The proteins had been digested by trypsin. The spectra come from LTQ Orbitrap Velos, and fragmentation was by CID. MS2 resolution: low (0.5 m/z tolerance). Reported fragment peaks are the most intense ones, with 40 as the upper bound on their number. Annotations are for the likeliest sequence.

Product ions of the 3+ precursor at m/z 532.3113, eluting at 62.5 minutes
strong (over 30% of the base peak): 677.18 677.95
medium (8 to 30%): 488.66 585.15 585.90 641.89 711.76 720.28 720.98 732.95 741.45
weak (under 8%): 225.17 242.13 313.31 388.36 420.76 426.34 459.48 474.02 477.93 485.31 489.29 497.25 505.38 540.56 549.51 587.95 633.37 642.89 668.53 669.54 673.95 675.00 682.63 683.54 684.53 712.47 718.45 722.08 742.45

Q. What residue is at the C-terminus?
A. It is arginine (R).

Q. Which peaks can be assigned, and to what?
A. {"y4": 540.56, "y5 +Q": 668.53, "y8²⁺ +ETA": 485.31, "y12²⁺": 677.18, "y13²⁺ +Q": 741.45, "b2 +IQ": 242.13, "b2-NH3": 225.17, "b11²⁺ or y10²⁺": 585.15, "y11²⁺ or b12²⁺": 641.89, "y5 iso1": 669.54}

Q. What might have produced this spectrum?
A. IQALAEETAQNLK(+4.03)R(+6.02) - confident